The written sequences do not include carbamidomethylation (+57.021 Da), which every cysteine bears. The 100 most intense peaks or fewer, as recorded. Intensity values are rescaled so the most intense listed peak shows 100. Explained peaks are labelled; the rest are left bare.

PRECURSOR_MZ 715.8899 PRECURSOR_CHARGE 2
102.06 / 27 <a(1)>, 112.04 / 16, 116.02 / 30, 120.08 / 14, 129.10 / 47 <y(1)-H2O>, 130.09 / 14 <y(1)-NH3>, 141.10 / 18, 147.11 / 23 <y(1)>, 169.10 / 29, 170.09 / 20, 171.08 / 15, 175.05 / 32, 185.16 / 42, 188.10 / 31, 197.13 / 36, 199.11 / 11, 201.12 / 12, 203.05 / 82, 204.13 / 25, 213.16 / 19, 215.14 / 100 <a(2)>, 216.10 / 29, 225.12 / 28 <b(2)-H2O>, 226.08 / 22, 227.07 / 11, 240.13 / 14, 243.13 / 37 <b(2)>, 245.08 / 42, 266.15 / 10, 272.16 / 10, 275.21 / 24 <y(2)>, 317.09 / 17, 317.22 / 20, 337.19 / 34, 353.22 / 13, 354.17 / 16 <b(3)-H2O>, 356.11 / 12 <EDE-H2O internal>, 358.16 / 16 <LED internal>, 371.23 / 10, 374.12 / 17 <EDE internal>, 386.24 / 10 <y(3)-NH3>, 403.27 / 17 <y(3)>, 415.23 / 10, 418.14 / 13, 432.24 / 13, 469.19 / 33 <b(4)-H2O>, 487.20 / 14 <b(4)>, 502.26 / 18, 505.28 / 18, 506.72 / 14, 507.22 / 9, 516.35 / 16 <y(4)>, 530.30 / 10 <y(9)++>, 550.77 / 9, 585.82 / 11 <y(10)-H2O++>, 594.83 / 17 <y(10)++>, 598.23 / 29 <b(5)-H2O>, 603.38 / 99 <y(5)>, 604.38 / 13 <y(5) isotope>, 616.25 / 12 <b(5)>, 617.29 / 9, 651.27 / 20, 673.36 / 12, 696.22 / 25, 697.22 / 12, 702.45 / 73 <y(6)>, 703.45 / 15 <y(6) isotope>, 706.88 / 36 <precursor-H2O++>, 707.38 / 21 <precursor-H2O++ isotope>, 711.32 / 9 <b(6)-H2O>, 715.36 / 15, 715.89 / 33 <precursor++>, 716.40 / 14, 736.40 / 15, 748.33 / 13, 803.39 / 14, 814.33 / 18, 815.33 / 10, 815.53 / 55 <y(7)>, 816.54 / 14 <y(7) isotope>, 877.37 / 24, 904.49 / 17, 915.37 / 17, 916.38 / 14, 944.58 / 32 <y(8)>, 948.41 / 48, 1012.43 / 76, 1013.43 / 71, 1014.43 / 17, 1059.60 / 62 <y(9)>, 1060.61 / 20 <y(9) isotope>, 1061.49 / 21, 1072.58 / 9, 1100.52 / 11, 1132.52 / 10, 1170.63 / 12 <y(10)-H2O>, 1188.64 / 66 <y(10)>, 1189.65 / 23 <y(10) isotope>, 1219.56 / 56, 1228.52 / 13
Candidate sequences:
1) Q(deam)LEDELVSLQKK [99%]
Intensity explained: 45%
From protein: Tropomyosin alpha-1 chain (TPM1, P09493)
Residues: 38-49
Measured neutral mass: 1429.765 Da

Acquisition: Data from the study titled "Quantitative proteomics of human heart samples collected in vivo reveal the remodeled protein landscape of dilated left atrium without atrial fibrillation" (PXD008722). The analysed material came from Homo sapiens. Recorded for this sample: material: right atrium biopsy; clinical group: mitral valve regurgitation; fraction: 2. Protein cleavage by trypsin. Note that the data were acquired on Q Exactive with HCD fragmentation.